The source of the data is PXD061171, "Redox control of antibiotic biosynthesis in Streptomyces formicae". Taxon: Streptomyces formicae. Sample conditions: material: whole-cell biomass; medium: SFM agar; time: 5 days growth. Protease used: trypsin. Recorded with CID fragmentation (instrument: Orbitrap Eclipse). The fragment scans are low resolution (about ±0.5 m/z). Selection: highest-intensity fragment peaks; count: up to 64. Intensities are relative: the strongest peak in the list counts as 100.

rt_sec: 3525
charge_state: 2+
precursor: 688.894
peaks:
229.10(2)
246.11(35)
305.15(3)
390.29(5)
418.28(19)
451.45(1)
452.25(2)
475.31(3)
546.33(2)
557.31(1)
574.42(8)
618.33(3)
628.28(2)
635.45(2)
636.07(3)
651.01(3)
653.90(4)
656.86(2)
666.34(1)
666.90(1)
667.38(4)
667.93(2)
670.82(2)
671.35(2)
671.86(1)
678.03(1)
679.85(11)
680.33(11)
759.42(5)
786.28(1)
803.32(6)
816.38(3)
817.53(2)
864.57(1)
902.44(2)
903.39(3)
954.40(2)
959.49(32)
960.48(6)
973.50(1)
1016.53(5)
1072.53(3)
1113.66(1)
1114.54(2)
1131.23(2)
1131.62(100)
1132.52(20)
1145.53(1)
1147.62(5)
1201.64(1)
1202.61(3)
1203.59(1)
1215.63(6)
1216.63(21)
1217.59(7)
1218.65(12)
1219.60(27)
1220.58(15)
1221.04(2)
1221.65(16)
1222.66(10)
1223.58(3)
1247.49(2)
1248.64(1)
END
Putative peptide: [+304.2071]-IGVNAGSLDAR 0.99
Modified residues: a TMTpro tag on the N-terminus
Formula: C52[13C]7H102N16[15N]2O19
Bonds covered: 9 of 10
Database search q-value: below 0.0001
Protein: 4-hydroxy-3-methylbut-2-en-1-yl diphosphate synthase (flavodoxin) (ispG, A0A291QKR2)
Location: 148-158
Taxon: Streptomyces formicae
Residues whose order the peaks leave open: N4-A5
Annotation: 246.11 [y2], 390.29 [a1], 418.28 [b1], 475.31 [b2], 574.42 [b3], 618.33 [y6], 679.85 [precursor-H2O 2+], 759.42 [b5], 803.32 [y8], 816.38 [b6], 817.53 [b6 isotope], 902.44 [y9], 903.39 [b7], 959.49 [y10], 960.48 [y10 isotope], 1016.53 [b8], 1114.54 [b9-NH3], 1131.62 [b9], 1132.52 [b9 isotope], 1202.61 [b10], 1203.59 [b10 isotope]